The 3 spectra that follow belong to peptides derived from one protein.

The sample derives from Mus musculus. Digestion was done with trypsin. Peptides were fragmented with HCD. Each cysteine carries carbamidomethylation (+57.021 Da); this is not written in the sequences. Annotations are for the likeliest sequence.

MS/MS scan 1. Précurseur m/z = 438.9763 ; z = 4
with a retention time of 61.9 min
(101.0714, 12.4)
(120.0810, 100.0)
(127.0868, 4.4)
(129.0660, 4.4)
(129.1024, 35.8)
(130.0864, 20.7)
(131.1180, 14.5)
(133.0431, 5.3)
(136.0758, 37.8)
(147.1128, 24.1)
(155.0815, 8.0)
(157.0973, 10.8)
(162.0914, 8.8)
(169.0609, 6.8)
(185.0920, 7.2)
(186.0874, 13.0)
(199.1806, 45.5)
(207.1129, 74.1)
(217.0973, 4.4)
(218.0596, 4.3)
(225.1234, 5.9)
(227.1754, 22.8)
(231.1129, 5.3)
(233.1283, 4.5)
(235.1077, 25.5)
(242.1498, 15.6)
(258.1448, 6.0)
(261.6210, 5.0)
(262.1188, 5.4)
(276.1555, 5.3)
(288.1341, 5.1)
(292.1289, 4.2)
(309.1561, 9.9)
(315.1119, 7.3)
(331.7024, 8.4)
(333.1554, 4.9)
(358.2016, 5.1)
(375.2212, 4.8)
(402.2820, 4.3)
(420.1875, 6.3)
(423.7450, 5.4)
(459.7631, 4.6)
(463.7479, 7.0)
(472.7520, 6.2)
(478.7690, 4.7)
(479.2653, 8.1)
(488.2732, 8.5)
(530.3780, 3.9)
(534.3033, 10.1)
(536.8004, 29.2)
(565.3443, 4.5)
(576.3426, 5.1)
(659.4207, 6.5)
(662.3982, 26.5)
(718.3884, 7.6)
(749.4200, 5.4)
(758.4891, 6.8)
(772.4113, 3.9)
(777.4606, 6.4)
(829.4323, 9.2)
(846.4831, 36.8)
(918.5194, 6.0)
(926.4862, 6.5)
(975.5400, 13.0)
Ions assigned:
mz,ion
147.11,y1 +K
530.38,y4 +RVK
659.42,y5 +E
758.49,y6 +V
918.52,y7 +C
459.76,y7++
975.54,y8 +G
488.27,y8++
536.80,y9++ +P
358.20,y9+++
235.11,b2 +SF
292.13,b3 +G
420.19,b4 +Q
129.10,y1-H2O
130.09,y1-NH3
479.27,y8-H2O++
217.10,b2-H2O
207.11,a2
127.09,internal-PG-CO
155.08,internal-PG
186.09,internal-GQ
218.06,internal-GC
262.12,internal-FN
315.11,internal-PGC
333.16,internal-FGQ
101.07,Q immonium
120.08,F immonium
133.04,C(cam) immonium
Call: SFGQFNPGCVERVKK
Confidence: very strong
Competing matches: none
Probable co-eluting peptide: LLLQPSPYVRK (3+, m/z 438.60): b2 227.18, y3 402.28, y4 565.34, y5 662.40, y7 846.48

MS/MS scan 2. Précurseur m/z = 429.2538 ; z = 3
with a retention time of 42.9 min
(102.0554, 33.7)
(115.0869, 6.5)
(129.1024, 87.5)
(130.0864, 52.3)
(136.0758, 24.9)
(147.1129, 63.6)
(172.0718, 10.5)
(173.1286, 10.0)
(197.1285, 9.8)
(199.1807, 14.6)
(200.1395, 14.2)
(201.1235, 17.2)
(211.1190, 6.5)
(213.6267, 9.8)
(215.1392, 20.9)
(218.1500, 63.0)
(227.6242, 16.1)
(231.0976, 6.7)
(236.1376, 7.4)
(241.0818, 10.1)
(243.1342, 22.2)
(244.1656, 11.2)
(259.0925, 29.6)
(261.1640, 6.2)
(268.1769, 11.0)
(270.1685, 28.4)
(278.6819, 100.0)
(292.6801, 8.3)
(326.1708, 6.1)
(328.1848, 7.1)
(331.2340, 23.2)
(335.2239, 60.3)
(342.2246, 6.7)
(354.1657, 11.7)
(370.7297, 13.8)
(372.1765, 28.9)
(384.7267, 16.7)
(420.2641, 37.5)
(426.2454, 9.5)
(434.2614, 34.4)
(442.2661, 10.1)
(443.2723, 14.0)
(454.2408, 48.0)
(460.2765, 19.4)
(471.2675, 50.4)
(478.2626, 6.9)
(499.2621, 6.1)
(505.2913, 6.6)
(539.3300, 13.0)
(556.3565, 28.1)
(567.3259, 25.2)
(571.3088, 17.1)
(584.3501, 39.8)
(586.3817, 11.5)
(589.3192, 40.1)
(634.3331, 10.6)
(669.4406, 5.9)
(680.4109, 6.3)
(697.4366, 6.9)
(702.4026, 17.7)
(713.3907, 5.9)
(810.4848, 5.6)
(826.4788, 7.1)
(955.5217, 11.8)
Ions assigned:
mz,ion
147.11,y1 +K
218.15,y2 +A
331.23,y3 +I
460.28,y4 +E
589.32,y5 +E
702.40,y6 +L
342.22,b3 +KRG
471.27,b4 +E
236.14,b4++
584.35,b5 +I
292.68,b5++
697.44,b6 +L
826.48,b7 +E
955.52,b8 +E
478.26,b8++
129.10,y1-H2O
130.09,y1-NH3
200.14,y2-H2O
201.12,y2-NH3
442.27,y4-H2O
571.31,y5-H2O
268.18,b2-NH3
454.24,b4-NH3
227.62,b4-NH3++
567.33,b5-NH3
680.41,b6-NH3
443.27,a4
556.36,a5
669.44,a6
215.14,internal-EI-CO
231.10,internal-EE-CO
241.08,internal-EE-H2O
243.13,internal-EI
259.09,internal-EE
354.17,internal-LEE-H2O
372.18,internal-LEE
102.06,E immonium
Call: KRGEILEEIAK
Confidence: very strong
Competing matches: none

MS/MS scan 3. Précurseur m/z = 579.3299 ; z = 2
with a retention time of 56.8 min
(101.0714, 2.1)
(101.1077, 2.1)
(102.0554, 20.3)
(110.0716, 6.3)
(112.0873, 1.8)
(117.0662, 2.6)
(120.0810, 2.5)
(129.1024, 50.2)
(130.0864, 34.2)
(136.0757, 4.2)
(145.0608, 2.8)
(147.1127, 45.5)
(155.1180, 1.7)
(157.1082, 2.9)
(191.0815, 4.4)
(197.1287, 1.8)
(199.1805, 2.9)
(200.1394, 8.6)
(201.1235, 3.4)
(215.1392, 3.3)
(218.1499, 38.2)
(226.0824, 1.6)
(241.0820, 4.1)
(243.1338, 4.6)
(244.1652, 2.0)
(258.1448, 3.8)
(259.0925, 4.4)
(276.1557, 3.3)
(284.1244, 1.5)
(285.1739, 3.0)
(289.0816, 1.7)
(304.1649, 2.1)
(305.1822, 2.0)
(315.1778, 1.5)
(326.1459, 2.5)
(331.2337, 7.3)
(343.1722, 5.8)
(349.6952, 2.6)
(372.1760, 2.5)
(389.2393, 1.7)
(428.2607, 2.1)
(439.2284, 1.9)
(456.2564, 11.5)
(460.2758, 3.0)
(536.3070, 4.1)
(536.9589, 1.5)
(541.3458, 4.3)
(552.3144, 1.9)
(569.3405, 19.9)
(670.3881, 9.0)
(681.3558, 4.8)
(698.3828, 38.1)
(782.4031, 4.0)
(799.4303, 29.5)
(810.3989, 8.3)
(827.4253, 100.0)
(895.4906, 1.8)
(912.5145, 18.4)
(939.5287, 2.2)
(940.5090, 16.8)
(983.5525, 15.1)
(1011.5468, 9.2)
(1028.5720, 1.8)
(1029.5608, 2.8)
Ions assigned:
mz,ion
147.11,y1 +K
218.15,y2 +A
331.23,y3 +I
460.28,y4 +E
343.17,b3 +RGE
456.26,b4 +I
569.34,b5 +L
285.17,b5++
698.38,b6 +E
349.70,b6++
827.43,b7 +E
940.51,b8 +I
1011.55,b9 +A
129.10,y1-H2O
130.09,y1-NH3
200.14,y2-H2O
201.12,y2-NH3
326.15,b3-NH3
439.23,b4-NH3
552.31,b5-NH3
681.36,b6-NH3
810.40,b7-NH3
315.18,a3
428.26,a4
541.35,a5
670.39,a6
799.43,a7
912.51,a8
983.55,a9
215.14,internal-EI-CO
241.08,internal-EE-H2O
243.13,internal-EI
259.09,internal-EE
372.18,internal-LEE
101.11,K immonium
102.06,E immonium
112.09,R-NH3 immonium
Call: RGEILEEIAK
Confidence: very strong
Competing matches: none

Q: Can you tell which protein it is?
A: RNA-binding protein 47 (Rbm47, Q91WT8).

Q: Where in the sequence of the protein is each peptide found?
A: KRGEILEEIAK (163-173), RGEILEEIAK (164-173), SFGQFNPGCVERVKK (265-279).

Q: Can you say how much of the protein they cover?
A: A total of 26 of 590 residues (4%).